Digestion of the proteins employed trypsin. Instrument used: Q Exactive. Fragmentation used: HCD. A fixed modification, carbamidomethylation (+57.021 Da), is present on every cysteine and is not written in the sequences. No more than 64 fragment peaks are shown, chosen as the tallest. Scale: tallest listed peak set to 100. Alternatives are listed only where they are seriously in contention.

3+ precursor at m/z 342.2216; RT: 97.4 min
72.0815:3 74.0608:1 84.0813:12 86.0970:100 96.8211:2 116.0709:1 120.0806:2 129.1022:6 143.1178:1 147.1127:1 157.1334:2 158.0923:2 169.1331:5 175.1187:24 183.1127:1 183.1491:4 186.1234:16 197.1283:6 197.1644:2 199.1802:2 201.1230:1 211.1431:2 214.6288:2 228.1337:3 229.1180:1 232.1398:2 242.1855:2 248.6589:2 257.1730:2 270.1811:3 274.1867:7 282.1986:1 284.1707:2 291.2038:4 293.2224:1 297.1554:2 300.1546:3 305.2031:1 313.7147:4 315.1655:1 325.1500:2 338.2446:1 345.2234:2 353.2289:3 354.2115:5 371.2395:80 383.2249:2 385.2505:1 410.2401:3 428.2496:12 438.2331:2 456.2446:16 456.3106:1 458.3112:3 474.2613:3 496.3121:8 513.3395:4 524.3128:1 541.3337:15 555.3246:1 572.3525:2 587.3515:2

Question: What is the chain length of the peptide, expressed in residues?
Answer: 9 residues long.

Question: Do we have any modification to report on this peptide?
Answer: None.

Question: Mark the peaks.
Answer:
175.1187  y_1
274.1867  y_2
371.2395  y_3
186.1234  y_3 2+
242.1855  b_2
428.2496  b_4
214.6288  b_4 2+
541.3337  b_5
158.0923  y_1-NH3
353.2289  y_3-H2O
354.2115  y_3-NH3
410.2401  b_4-H2O
513.3395  a_5
169.1331  PV-CO internal
183.1491  IP-CO internal
197.1283  PV internal
201.1230  DL-CO internal
211.1431  IP internal
229.1180  DL internal
300.1546  ADL internal
315.1655  KAD internal
72.0815  imm(V)
84.0813  imm(K-NH3)
86.0970  imm(L/I)

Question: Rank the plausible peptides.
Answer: IKADLIPVR
Confidence: confident

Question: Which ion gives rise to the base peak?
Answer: The signal at m/z 86.0970 corresponds to imm(L/I), namely the immonium ion of leucine or isoleucine.